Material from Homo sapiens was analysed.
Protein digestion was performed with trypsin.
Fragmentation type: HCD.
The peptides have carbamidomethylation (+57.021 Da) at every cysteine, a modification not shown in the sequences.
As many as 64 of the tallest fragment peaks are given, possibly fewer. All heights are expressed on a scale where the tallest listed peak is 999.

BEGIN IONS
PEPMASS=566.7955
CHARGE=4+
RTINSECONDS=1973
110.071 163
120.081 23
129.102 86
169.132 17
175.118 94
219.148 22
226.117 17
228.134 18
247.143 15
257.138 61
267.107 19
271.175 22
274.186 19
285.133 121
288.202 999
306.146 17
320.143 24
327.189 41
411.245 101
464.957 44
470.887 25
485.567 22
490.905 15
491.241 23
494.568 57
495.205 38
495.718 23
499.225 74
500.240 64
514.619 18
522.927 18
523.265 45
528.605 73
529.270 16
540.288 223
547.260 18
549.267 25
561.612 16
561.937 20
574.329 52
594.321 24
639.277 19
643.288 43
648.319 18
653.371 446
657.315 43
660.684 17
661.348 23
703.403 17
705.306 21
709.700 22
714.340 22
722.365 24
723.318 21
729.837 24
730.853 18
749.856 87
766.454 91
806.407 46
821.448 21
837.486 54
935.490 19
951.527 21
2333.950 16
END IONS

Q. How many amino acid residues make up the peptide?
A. Peptide length = 19 residues.

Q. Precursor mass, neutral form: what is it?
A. The m/z less the proton mass (1.00728), all multiplied by 4, is 2263.153 Da.

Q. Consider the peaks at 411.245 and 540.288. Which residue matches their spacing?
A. The two peaks differ by 129.043; this matches glutamate (E), residue mass 129.043.

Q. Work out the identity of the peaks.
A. y1 +R at 175.118, y2 +V at 274.186, y3 +H at 411.245, y4 +E at 540.288, y5 +I at 653.371, y5++ at 327.189, y6 +I at 766.454, y7 +A at 837.486, y8 +N at 951.527, y10++ +PV at 574.329, y13+++ +HQ[Deamidated]K at 514.619, y17+++ at 660.684, y18+++ +F at 709.700, b2 +HF at 285.133, b4 +VD at 499.225, b6 +SH at 723.318, b8++ +HQ[Deamidated] at 495.205, b11++ +KPV at 657.315, b12++ +N at 714.340, b13++ +A at 749.856, b13+++ at 500.240, b14++ +I at 806.407, y4-NH3 at 523.265, b6-H2O at 705.306, b11-H2O++ at 648.319, a2 at 257.138, internal FV-CO at 219.148, internal FV at 247.143, internal HQ[Deamidated] at 267.107, immonium H at 110.071, immonium F at 120.081

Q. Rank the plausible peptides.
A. HFVDSHHQ[Deamidated]KPVNAIIEHVR
Posterior probability: 0.99
Other contenders: -

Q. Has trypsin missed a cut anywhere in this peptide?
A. No site was missed.